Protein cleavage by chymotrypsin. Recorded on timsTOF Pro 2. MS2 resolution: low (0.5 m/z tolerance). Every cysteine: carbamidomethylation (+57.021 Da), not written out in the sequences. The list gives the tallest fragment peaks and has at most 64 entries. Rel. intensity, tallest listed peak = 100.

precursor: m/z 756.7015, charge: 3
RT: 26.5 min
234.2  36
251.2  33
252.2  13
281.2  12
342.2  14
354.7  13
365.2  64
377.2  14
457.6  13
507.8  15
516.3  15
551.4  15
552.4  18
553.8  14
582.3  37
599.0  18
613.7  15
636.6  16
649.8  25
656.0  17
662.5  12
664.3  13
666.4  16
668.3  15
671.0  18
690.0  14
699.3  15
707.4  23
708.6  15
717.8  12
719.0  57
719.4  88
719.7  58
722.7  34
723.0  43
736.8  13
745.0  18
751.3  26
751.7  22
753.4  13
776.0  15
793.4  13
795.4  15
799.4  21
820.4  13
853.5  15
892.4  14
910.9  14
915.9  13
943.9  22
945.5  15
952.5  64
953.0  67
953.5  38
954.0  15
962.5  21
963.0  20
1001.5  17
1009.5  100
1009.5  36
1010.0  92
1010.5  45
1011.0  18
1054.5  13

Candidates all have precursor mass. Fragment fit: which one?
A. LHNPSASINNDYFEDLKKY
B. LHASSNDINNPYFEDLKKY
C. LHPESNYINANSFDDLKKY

A, namely LHNPSASINNDYFEDLKKY. Matching b and y ions: 11 for A, 8 for B and 8 for C.

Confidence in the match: 0.99
Marked peaks: b2 251.2; b3 365.2; y4 551.4; b11++ 582.3; y5 666.4; b7 707.4; y18+++ 719.4; y6 795.4; b8 820.4; b16++ 915.9; y16++ 953.0; y17++ 1009.5